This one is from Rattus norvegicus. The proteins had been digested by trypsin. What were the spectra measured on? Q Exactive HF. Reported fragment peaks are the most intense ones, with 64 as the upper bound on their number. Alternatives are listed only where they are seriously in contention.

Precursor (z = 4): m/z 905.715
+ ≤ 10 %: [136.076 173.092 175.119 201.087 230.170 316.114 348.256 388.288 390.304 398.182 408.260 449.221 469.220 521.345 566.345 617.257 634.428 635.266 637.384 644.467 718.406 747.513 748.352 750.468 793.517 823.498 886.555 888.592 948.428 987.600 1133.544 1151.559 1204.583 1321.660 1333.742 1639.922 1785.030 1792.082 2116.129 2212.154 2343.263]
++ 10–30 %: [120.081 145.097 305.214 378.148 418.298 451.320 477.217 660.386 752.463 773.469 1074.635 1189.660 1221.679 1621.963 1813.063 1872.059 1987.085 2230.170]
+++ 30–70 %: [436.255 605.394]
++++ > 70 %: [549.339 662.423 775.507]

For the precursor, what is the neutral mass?
Computed: 3618.831 Da. Method: (m/z − 1.00728) × 4.

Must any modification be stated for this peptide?
Yes. Reportable: a TMTpro tag on K19.

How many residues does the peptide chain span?
29 residues in total.

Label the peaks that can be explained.
y1 at 175.119 | y5 at 660.386 | y6 at 773.469 | y7 at 886.555 | y8 at 987.600 | y9 at 1074.635 | y10 at 1189.660 | y11 at 1621.963 | y12 at 1785.030 | y13 at 1872.059 | y14 at 1987.085 | y15 at 2116.129 | y16 at 2230.170 | y17 at 2343.263 | b2 at 173.092 | b6 at 635.266 | b7 at 748.352 | b9 at 948.428 | y16-H2O at 2212.154 | b6-H2O at 617.257 | a2 at 145.097 | int DEA at 316.114 | immonium F at 120.081 | immonium Y at 136.076 | cleaved tag at 305.214

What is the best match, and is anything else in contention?
TAFDEAIAELDTLNEDSYK(tmtpro)DSTLIMQLLR
Confidence: secure

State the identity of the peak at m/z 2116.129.
m/z 2116.129 is assigned as y15, that is, the last 15 residues (EDSYKDSTLIMQLLR), charge 1+.

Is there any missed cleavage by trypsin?
Yes, 1: after K19.

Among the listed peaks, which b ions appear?
b2, b6, b7 and b9.